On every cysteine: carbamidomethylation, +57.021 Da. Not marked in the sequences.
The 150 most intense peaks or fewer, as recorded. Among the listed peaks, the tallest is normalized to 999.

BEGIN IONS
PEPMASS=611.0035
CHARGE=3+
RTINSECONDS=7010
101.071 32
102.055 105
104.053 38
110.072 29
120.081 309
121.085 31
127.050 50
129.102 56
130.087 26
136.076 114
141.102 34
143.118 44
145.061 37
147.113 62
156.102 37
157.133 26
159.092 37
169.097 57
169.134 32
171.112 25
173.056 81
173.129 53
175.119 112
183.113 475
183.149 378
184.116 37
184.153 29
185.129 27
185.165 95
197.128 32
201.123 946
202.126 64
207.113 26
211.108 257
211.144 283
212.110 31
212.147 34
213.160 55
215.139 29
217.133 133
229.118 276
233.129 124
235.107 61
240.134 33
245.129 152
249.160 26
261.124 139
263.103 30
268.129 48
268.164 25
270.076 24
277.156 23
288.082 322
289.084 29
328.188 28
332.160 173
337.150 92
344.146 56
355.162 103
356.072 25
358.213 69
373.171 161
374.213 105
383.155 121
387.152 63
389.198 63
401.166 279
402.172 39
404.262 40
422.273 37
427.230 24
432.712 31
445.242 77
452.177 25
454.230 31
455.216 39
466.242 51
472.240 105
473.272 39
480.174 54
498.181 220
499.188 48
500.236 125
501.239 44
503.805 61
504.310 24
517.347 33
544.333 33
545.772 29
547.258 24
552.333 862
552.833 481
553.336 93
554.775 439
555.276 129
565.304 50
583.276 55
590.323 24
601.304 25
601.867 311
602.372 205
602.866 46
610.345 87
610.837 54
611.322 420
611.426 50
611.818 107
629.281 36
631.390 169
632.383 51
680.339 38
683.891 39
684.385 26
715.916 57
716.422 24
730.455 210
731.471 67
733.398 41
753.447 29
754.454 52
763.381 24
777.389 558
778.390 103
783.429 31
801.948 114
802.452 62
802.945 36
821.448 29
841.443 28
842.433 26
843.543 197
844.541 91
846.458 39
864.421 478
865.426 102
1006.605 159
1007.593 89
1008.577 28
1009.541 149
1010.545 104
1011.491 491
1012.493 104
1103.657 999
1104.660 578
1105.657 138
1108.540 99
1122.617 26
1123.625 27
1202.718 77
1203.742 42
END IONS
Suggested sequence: EVGDDIVPYLVNLTKR - secure
PTMs: none | Molecular formula: C82H135N21O26 | Mass error: -0.0 ppm | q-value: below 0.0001 | Order taken from the database: E1-V2, G3-D4, D5-I6, T14-K15
Peak identities: 102.055 [a1], 136.076 [immonium Y], 145.061 [int(GD-CO)], 169.134 [int(VP-CO)], 173.056 [int(GD)], 175.119 [y1], 185.165 [int(IV-CO)], 197.128 [int(VP)], 201.123 [a2], 202.126 [a2 iso1], 211.108 [b2-H2O], 212.110 [b2-H2O iso1], 213.160 [int(IV)], 215.139 [int(LT)], 229.118 [b2], 233.129 [int(PY-CO)], 249.160 [int(YL-CO)], 261.124 [int(PY)], 268.129 [b3-H2O], 277.156 [int(YL)], 288.082 [int(GDD)], 289.084 [int(GDD) iso1], 328.188 [int(DIV)], 344.146 [int(DDI)], 373.171 [a4], 383.155 [b4-H2O], 387.152 [int(VGDD)], 401.166 [b4], 402.172 [b4 iso1], 404.262 [y3], 422.273 [y7^2], 473.272 [int(IVPY)], 498.181 [b5-H2O], 499.188 [b5-H2O iso1], 503.805 [y8^2], 504.310 [y8^2 iso1], 517.347 [y4], 552.333 [y9^2], 552.833 [y9^2 iso1], 553.336 [y9^2 iso2], 601.867 [y10^2], 602.372 [y10^2 iso1], 629.281 [b6], 631.390 [y5], 715.916 [y12^2], 716.422 [y12^2 iso1], 730.455 [y6], 801.948 [y14^2], 802.452 [y14^2 iso1], 843.543 [y7], 844.541 [y7 iso1], 1006.605 [y8], 1103.657 [y9], 1104.660 [y9 iso1], 1105.657 [y9 iso2], 1202.718 [y10]

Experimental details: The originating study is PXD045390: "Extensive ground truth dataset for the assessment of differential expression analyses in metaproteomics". A ground-truth metaproteomics dataset built to benchmark statistical methods for differential protein abundance. Six microbes were grown in biological quadruplicate under one or two conditions (temperature, light, medium, or closely related strains) and their peptides were mixed at defined ratios into three background matrices (mouse feces, sterile corn root, gnotobiotic mouse feces), giving 13 mixes of different complexity in quadruplicate; pure cultures were also measured. The digestion used trypsin. These are HCD spectra acquired on Orbitrap Exploris 480.